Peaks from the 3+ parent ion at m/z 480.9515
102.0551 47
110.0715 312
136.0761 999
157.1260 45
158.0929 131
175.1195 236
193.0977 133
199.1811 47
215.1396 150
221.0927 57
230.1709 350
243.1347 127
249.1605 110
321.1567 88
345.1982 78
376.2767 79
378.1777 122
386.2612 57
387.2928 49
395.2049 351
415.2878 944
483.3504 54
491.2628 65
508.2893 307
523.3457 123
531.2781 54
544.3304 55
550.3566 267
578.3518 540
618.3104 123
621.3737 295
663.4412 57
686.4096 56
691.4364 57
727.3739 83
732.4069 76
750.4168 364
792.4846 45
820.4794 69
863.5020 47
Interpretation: GK(tmt)YLELLGYR
Reliability: high
Modifications: a TMT 6/10/11-plex tag on K2
Elemental formula: C65[13C]4H110N15[15N]O17
Error: -0.9 ppm
Explained intensity: 82%
Bonds covered: 7 of 9
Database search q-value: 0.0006
From protein: Protein transport protein Sec31A (SEC31A, O94979)
Species: Homo sapiens
Precursor neutral mass: 1439.833 Da
Residues the ladder does not order: G1-K2, G8-Y9
Explained peaks:
136.0761 → imm(Y)
415.2878 → b2
578.3518 → b3
750.4168 → y6
395.2049 → y3
230.1709 → whole tag
508.2893 → y4
621.3737 → y5
550.3566 → a3
175.1195 → y1
215.1396 → int LE-CO
193.0977 → int GY-CO
158.0929 → y1-NH3
243.1347 → int LE
378.1777 → y3-NH3
321.1567 → y2-NH3
732.4069 → y6-H2O
820.4794 → b5
491.2628 → y4-NH3
663.4412 → a4
691.4364 → b4
221.0927 → int GY
387.2928 → a2
863.5020 → y7
102.0551 → imm(E)
792.4846 → a5

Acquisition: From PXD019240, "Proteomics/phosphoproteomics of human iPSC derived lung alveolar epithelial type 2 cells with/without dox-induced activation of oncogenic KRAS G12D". The sample is from Homo sapiens. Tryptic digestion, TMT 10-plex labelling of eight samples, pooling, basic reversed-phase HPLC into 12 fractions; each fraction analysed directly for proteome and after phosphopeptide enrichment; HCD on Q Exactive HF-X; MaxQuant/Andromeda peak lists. Experimental condition: strain: iPSC line with NKX2-1 GFP and SFTPC tdTomato reporters; material: iPSC-derived alveolar epithelial type 2 cells; genotype: doxycycline-inducible KRAS G12D in AAVS1; extract: whole proteome; tmt mix: doxycycline vs vehicle. The sample was digested using trypsin. Measured on Q Exactive HF-X. Where isotope peaks gave a fragment's charge, it was converted to its singly charged m/z.